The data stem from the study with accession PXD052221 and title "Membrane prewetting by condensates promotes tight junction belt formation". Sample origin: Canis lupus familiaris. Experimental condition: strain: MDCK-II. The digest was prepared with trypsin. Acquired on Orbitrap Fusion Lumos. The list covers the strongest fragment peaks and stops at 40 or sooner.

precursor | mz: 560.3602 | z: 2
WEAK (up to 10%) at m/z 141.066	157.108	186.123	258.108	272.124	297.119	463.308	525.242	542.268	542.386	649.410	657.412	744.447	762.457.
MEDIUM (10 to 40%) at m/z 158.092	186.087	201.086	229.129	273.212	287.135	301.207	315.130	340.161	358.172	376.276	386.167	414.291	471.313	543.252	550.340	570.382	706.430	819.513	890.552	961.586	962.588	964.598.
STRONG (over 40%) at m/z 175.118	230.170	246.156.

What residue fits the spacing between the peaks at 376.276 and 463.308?
Gap 87.032: serine (S), residue mass 87.032.

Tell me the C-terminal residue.
Lysine (K)

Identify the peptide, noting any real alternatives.
[TMT6plex]-ALGVSSK[TMT6plex] [0.99]

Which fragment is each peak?
376.276 -> y1, 463.308 -> y2, 550.340 -> y3, 649.410 -> y4, 706.430 -> y5, 819.513 -> y6, 301.207 -> b1, 414.291 -> b2, 471.313 -> b3, 570.382 -> b4, 657.412 -> b5, 744.447 -> b6, 273.212 -> a1, 542.386 -> a4, 230.170 -> cleaved tag

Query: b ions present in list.
b1, b2, b3, b4, b5 and b6.

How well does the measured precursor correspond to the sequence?
Calculated m/z 560.3605 implies an error of -0.6 ppm.